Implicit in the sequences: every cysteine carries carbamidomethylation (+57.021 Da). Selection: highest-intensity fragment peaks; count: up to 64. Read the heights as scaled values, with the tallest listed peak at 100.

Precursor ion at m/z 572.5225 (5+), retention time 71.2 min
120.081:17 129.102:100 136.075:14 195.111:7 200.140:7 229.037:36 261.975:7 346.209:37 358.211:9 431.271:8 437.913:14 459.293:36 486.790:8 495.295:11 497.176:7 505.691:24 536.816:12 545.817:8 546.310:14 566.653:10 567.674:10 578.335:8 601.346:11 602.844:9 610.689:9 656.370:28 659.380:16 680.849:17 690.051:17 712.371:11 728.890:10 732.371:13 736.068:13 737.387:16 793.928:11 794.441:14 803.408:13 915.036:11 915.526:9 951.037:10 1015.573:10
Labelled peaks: 346.209 -> y3 | 459.293 -> y4 | 578.335 -> b5 | 431.271 -> b8++ | 495.295 -> b9++ | 545.817 -> b10++ | 602.844 -> b11++ | 659.380 -> b12++ | 567.674 -> b15+++ | 915.036 -> b16++ | 486.790 -> b9-NH3++ | 536.816 -> b10-H2O++
Peptide candidates:
- KLQAHLVAQTNLLRNQAEEELIKAQ (confidence 90%)
PTMs: none
Formula: C124H212N38O39
Error: -0.4 ppm
Intensity explained: 27%
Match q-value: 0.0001
From protein: Myc box-dependent-interacting protein 1 (BIN1, O00499)
Order not shown by the fragments: K1-H5, L6-A8, L13-N15, A17-L21, K23-Q25

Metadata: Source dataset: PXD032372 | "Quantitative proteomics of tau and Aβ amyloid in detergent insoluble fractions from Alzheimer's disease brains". Source species: Homo sapiens. Sample conditions: material: frontal cortex; clinical group: Alzheimer's disease. The proteins were cleaved with Lys-N. MS2 spectra: HCD, acquired on Orbitrap Eclipse.